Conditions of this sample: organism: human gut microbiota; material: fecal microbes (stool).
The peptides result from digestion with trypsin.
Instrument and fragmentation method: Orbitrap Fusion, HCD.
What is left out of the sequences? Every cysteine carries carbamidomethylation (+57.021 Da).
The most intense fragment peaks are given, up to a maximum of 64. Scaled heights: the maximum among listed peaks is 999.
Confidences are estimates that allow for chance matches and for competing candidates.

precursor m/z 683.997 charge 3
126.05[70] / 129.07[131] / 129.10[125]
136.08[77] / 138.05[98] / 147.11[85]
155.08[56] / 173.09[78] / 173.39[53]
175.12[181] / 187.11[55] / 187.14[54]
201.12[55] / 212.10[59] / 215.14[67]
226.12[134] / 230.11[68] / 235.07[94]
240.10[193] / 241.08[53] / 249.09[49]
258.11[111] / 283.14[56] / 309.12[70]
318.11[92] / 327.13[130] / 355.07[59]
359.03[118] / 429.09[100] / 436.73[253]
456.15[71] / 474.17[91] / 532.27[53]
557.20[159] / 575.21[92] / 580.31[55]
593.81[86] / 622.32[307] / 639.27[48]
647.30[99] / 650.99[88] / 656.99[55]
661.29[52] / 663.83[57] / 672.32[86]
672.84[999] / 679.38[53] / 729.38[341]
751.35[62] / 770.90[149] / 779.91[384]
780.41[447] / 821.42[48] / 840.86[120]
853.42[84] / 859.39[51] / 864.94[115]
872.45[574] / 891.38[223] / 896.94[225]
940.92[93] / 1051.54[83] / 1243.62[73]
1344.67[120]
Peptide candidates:
- EQSM(ox)TITGGSGLPKDEIDR (99%)
Modifications: oxidation on M4; Formula: C83H140N24O34S; Stretches of unproven order: E1-Q2, G9-L12, P13-K14, E16-D18
Peak annotations: 175.12 -> y1; 187.14 -> int. TI-CO; 215.14 -> int. TI; 230.11 -> a2; 235.07 -> int. SM(ox); 240.10 -> b2-H2O; 241.08 -> b2-NH3; 249.09 -> int. M(ox)T; 258.11 -> b2; 327.13 -> b3-H2O; 436.73 -> y7^2; 474.17 -> b4-H2O; 532.27 -> y4; 575.21 -> b5-H2O; 593.81 -> y11^2; 622.32 -> y12^2; 647.30 -> y5; 663.83 -> y13-H2O^2; 672.84 -> y13^2; 729.38 -> y14^2; 751.35 -> b15-NH3^2; 770.90 -> y15-H2O^2; 779.91 -> y15^2; 780.41 -> y15^2+i; 821.42 -> y16-CH4SO^2; 853.42 -> y16^2; 864.94 -> y17-CH4SO^2; 872.45 -> y7; 896.94 -> y17^2; 1243.62 -> y12; 1344.67 -> y13